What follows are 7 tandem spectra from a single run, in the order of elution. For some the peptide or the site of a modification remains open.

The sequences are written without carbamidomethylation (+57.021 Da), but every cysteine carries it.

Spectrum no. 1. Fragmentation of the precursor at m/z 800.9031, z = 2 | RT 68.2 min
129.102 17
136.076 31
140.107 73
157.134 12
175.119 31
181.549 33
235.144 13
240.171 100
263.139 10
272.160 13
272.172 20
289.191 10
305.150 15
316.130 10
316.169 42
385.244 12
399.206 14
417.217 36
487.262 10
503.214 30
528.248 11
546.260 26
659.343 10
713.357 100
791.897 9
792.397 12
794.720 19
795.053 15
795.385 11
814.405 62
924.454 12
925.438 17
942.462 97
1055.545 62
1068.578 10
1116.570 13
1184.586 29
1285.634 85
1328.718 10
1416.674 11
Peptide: K[Propionyl]MTEIQTPENTPR
How sure: highly likely
PTMs: propionylation on K1 | Elemental formula: C67H113N19O24S | Precursor mass error: -0.6 ppm | Explained intensity: 61% | Bond coverage: 10 of 12 | Residues the ladder does not order: P8-E9, N10-T11
Peaks accounted for:
129.102 17 none
136.076 31 none
140.107 73 none
157.134 12 a1
175.119 31 y1
181.549 33 none
235.144 13 none
240.171 100 none
263.139 10 none
272.160 13 none
272.172 20 y2
289.191 10 none
305.150 15 none
316.130 10 none
316.169 42 b2
385.244 12 none
399.206 14 b3-H2O
417.217 36 b3
487.262 10 y4
503.214 30 none
528.248 11 b4-H2O
546.260 26 b4
659.343 10 b5
713.357 100 y6
791.897 9 p-H2O^2+
792.397 12 p-NH3^2+
794.720 19 none
795.053 15 none
795.385 11 none
814.405 62 y7
924.454 12 y8-H2O
925.438 17 y8-NH3
942.462 97 y8
1055.545 62 y9
1068.578 10 none
1116.570 13 none
1184.586 29 y10
1285.634 85 y11
1328.718 10 none
1416.674 11 y12

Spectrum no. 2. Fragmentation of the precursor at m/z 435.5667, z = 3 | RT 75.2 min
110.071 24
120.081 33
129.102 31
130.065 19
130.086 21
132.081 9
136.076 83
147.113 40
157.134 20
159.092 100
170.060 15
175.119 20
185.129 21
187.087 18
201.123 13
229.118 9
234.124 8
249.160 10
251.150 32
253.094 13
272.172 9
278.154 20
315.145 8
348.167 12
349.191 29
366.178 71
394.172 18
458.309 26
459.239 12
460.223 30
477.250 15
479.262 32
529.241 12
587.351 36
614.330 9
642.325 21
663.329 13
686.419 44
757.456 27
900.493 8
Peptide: K[Propionyl]RSFVPEEEK
How sure: less likely
Peaks accounted for:
110.071 24 none
120.081 33 F immonium
129.102 31 y1-H2O
130.065 19 none
130.086 21 y1-NH3
132.081 9 none
136.076 83 none
147.113 40 y1
157.134 20 a1
159.092 100 none
170.060 15 none
175.119 20 none
185.129 21 none
187.087 18 none
201.123 13 none
229.118 9 none
234.124 8 none
249.160 10 none
251.150 32 none
253.094 13 none
272.172 9 none
278.154 20 none
315.145 8 none
348.167 12 none
349.191 29 none
366.178 71 none
394.172 18 none
458.309 26 none
459.239 12 none
460.223 30 none
477.250 15 none
479.262 32 none
529.241 12 none
587.351 36 none
614.330 9 none
642.325 21 none
663.329 13 none
686.419 44 none
757.456 27 none
900.493 8 b7

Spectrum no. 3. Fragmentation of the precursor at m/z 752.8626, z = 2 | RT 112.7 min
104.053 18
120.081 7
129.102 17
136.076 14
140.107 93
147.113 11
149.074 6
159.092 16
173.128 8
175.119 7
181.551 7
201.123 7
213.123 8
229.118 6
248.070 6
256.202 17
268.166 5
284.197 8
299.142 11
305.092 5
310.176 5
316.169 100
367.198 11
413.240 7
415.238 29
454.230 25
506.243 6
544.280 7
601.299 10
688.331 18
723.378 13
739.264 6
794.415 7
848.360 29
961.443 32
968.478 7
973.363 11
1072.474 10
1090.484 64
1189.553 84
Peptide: MK[Propionyl]VELCSFSGYK
How sure: highly likely
PTMs: propionylation on K2 | Elemental formula: C67H105N15O20S2 | Precursor mass error: +0.3 ppm | Explained intensity: 73% | Bond coverage: 10 of 11 | Residues the ladder does not order: M1-K2
Peaks accounted for:
104.053 18 M immonium
120.081 7 F immonium
129.102 17 y1-H2O
136.076 14 Y immonium
140.107 93 none
147.113 11 y1
149.074 6 none
159.092 16 none
173.128 8 none
175.119 7 none
181.551 7 none
201.123 7 int(VE-CO)
213.123 8 none
229.118 6 int(VE)
248.070 6 int(CS)
256.202 17 int(K[Propionyl]V-CO)
268.166 5 none
284.197 8 int(K[Propionyl]V)
299.142 11 b2-NH3
305.092 5 none
310.176 5 y2
316.169 100 b2
367.198 11 y3
413.240 7 int(K[Propionyl]VE)
415.238 29 b3
454.230 25 y4
506.243 6 none
544.280 7 b4
601.299 10 y5
688.331 18 y6
723.378 13 none
739.264 6 none
794.415 7 none
848.360 29 y7
961.443 32 y8
968.478 7 none
973.363 11 none
1072.474 10 y9-H2O
1090.484 64 y9
1189.553 84 y10

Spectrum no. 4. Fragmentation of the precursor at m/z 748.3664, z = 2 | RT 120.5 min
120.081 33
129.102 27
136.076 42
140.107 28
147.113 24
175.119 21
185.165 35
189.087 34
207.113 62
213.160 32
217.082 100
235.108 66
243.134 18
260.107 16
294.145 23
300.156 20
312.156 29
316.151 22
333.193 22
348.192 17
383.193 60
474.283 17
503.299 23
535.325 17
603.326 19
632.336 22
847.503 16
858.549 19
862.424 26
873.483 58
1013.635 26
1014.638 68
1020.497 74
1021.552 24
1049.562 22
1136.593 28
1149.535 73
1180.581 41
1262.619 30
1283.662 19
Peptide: SEVCFGK[Propionyl]EGLWK
How sure: highly likely
PTMs: propionylation on K7 | Elemental formula: C68H102N16O20S | Precursor mass error: +0.4 ppm | Explained intensity: 34% | Bond coverage: 7 of 11 | Residues the ladder does not order: S1-E2, C4-F5, G6-K7, G9-L10
Peaks accounted for:
120.081 33 F immonium
129.102 27 y1-H2O
136.076 42 none
140.107 28 none
147.113 24 y1
175.119 21 none
185.165 35 none
189.087 34 a2
207.113 62 none
213.160 32 none
217.082 100 b2
235.108 66 none
243.134 18 none
260.107 16 none
294.145 23 none
300.156 20 int(EGL)
312.156 29 none
316.151 22 b3
333.193 22 y2
348.192 17 none
383.193 60 none
474.283 17 none
503.299 23 y4
535.325 17 none
603.326 19 none
632.336 22 y5
847.503 16 none
858.549 19 none
862.424 26 none
873.483 58 y7
1013.635 26 none
1014.638 68 none
1020.497 74 none
1021.552 24 none
1049.562 22 none
1136.593 28 none
1149.535 73 none
1180.581 41 y9
1262.619 30 y10-NH3
1283.662 19 none

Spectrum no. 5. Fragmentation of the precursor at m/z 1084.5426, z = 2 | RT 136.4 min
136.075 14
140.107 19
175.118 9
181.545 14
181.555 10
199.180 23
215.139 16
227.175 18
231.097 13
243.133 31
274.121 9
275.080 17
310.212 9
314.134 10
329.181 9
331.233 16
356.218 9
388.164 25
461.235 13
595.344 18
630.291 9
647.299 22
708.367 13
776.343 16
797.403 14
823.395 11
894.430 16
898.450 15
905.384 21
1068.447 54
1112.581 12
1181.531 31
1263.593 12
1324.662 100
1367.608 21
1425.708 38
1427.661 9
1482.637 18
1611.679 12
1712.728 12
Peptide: LEICNLTPDTLTSDTYK[Propionyl]K
How sure: more likely than not
Also possible: LEICNLTPDTLTSDTYKK[Propionyl], less likely
Peaks accounted for for the first candidate:
136.075 14 Y immonium
140.107 19 none
175.118 9 none
181.545 14 none
181.555 10 none
199.180 23 none
215.139 16 a2
227.175 18 none
231.097 13 none
243.133 31 b2
274.121 9 none
275.080 17 none
310.212 9 none
314.134 10 int(TPD)
329.181 9 int(NLT)
331.233 16 y2
356.218 9 b3
388.164 25 int(ICN)
461.235 13 none
595.344 18 y4
630.291 9 b5
647.299 22 none
708.367 13 none
776.343 16 none
797.403 14 y6
823.395 11 none
894.430 16 none
898.450 15 y7
905.384 21 none
1068.447 54 none
1112.581 12 y9
1181.531 31 none
1263.593 12 none
1324.662 100 y11
1367.608 21 none
1425.708 38 y12
1427.661 9 none
1482.637 18 none
1611.679 12 none
1712.728 12 none

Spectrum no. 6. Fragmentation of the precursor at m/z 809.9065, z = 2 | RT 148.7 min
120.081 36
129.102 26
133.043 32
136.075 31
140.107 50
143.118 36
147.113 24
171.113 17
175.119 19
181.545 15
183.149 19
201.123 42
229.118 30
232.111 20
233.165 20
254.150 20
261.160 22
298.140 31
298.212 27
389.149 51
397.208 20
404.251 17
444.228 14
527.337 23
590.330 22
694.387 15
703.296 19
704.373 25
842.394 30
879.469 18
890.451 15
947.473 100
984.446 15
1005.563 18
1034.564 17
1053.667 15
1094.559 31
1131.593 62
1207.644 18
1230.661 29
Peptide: DLCVK[Propionyl]GWNWGTVK
How sure: highly likely
PTMs: propionylation on K5 | Elemental formula: C74H111N19O20S | Precursor mass error: +0.7 ppm | Explained intensity: 45% | Bond coverage: 9 of 12 | Residues the ladder does not order: D1-L2, G10-V12
Peaks accounted for:
120.081 36 none
129.102 26 y1-H2O
133.043 32 C(cam) immonium
136.075 31 none
140.107 50 none
143.118 36 none
147.113 24 y1
171.113 17 none
175.119 19 none
181.545 15 none
183.149 19 none
201.123 42 a2
229.118 30 b2
232.111 20 none
233.165 20 none
254.150 20 none
261.160 22 none
298.140 31 none
298.212 27 none
389.149 51 b3
397.208 20 none
404.251 17 y4
444.228 14 int(CVK[Propionyl])
527.337 23 none
590.330 22 y5
694.387 15 none
703.296 19 none
704.373 25 y6
842.394 30 none
879.469 18 none
890.451 15 y7
947.473 100 y8
984.446 15 none
1005.563 18 none
1034.564 17 none
1053.667 15 none
1094.559 31 none
1131.593 62 y9
1207.644 18 none
1230.661 29 y10

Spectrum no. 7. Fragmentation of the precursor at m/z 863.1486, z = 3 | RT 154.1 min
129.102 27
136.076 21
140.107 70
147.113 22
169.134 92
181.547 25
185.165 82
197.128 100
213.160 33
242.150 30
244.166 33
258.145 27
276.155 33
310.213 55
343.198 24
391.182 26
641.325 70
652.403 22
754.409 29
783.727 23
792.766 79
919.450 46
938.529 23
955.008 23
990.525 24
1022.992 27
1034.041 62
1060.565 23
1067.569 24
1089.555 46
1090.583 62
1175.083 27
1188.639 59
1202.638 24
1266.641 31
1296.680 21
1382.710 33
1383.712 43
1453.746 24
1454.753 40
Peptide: LVPVLSAK[Propionyl]AAQASDLEK[Propionyl]IHLDEK
How sure: highly likely
PTMs: propionylation on K8 and propionylation on K17 | Elemental formula: C116H195N29O37 | Precursor mass error: -1.1 ppm | Explained intensity: 40% | Bond coverage: 11 of 22 | Residues the ladder does not order: L1-V2, V4-Q11, S13-L15, H19-L20
Peaks accounted for:
129.102 27 y1-H2O
136.076 21 none
140.107 70 none
147.113 22 y1
169.134 92 none
181.547 25 none
185.165 82 a2
197.128 100 none
213.160 33 b2
242.150 30 none
244.166 33 none
258.145 27 y2-H2O
276.155 33 y2
310.213 55 b3
343.198 24 int(SAK[Propionyl])
391.182 26 y3
641.325 70 y5
652.403 22 int(PVLSAK[Propionyl])
754.409 29 y6
783.727 23 none
792.766 79 none
919.450 46 none
938.529 23 y7
955.008 23 none
990.525 24 none
1022.992 27 none
1034.041 62 none
1060.565 23 none
1067.569 24 y8
1089.555 46 none
1090.583 62 none
1175.083 27 none
1188.639 59 none
1202.638 24 none
1266.641 31 none
1296.680 21 none
1382.710 33 y11
1383.712 43 y11 isotope
1453.746 24 y12
1454.753 40 y12 isotope

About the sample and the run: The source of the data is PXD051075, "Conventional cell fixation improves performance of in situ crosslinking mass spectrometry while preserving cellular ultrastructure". Species in the dataset: Escherichia coli and Homo sapiens. The study tests whether pre-fixing cells with 4% formaldehyde, optionally followed by Triton X-100 permeabilization, preserves cell structure and improves in situ protein labeling and crosslinking for crosslinking mass spectrometry. These runs are monovalent NHS-ester labeling experiments in A549 lung carcinoma cells, comparing live cells with formaldehyde-fixed and fixed plus permeabilized cells, to measure the percent of the proteome labeled. Live, formaldehyde-fixed or fixed+permeabilized A549 cells labeled with 1 mM NHS ester for 30 min, Tris-quenched, formaldehyde reversed by boiling, SP3 cleanup, trypsin digest, C18 ZipTip; nanoLC C18 50 cm, Orbitrap Eclipse DDA stepped HCD. Conditions of this sample: strain: A549; material: cells; treatment: no fixation; dose: 1 mM labeling reagent; time: 30 min labeling; medium: Ham's F-12K with 10% FBS. Protease: trypsin. Recorded with HCD fragmentation (instrument: Orbitrap Eclipse).